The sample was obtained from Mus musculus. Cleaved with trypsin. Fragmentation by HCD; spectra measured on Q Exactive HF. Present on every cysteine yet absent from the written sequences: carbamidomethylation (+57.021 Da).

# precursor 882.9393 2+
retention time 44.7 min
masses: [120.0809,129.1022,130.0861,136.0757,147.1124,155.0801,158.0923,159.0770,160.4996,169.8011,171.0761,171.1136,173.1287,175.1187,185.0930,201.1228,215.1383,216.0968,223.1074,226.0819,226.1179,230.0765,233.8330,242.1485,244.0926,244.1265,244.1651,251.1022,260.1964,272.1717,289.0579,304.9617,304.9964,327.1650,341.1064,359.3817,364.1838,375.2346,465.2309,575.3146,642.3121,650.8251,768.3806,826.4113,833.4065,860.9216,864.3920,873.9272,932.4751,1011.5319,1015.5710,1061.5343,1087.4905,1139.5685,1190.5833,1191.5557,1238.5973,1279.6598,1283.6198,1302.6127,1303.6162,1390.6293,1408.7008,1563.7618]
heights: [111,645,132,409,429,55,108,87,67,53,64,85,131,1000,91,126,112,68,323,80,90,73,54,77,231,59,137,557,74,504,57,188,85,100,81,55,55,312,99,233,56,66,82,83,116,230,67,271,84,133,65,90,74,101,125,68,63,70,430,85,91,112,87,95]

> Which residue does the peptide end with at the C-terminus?
Arginine, i.e. R.

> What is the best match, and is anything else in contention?
SYLTPVRDEEAESLR
Confidence in the match: 99%
Runners-up: none

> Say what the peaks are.
175.1187 y1 | 251.1022 b2 | 1283.6198 y11-NH3 | 136.0757 imm Y | 223.1074 a2 | 375.2346 y3 | 873.9272 parent-H2O^2 | 575.3146 y5 | 173.1287 internal-SL-CO | 201.1228 internal-SL | 1190.5833 b10 | 833.4065 y7 | 1390.6293 b12 | 215.1383 internal-LT | 158.0923 y1-NH3 | 465.2309 b4 | 1061.5343 b9 | 932.4751 b8 | 1087.4905 y9-NH3 | 650.8251 y11^2 | 642.3121 y11-NH3^2 | 364.1838 b3

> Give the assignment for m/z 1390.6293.
Peak at m/z 1390.6293, assigned b12: the first 12 residues (SYLTPVRDEEAE), charge 1+.

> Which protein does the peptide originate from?
Protein phosphatase 1 regulatory subunit 12B (Ppp1r12b, Q8BG95), residues 617 to 631.

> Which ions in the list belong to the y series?
y1, y3, y5, y7 and y11.